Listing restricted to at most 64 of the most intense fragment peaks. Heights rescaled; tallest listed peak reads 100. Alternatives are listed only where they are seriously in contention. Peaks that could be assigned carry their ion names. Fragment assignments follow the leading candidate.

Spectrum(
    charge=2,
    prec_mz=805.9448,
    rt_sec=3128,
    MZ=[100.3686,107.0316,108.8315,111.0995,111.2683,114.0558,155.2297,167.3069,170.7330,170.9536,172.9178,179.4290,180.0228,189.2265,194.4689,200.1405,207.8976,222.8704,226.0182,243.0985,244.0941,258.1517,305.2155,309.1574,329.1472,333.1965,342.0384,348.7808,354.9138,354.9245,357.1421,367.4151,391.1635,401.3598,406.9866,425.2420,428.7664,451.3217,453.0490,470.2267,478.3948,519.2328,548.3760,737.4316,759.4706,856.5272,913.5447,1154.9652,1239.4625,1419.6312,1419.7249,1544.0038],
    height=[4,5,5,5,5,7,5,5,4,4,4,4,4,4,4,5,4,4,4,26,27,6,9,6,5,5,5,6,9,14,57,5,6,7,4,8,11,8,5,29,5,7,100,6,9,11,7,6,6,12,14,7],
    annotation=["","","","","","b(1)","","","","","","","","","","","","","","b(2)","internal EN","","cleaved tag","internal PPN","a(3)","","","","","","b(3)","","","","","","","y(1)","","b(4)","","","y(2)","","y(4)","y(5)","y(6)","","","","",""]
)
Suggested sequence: (+42.01)-AENLLDGPPNPK(+304.21)
Estimated confidence: 99%
Runners-up: none close
Modifications: acetylation on the N-terminus and a TMTpro tag on K12
Precursor mass error: +7.1 ppm
Explained intensity: 56%
Order not shown by the fragments: L5-D6, P9-N10

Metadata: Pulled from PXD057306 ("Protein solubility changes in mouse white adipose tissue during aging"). Origin (species): Mus musculus. Conditions of this sample: run type: fraction series; material: white adipose tissue; fraction: basic pH reverse phase fraction 19. For digestion, trypsin was used. Instrument: Q Exactive HF (fragmentation by HCD).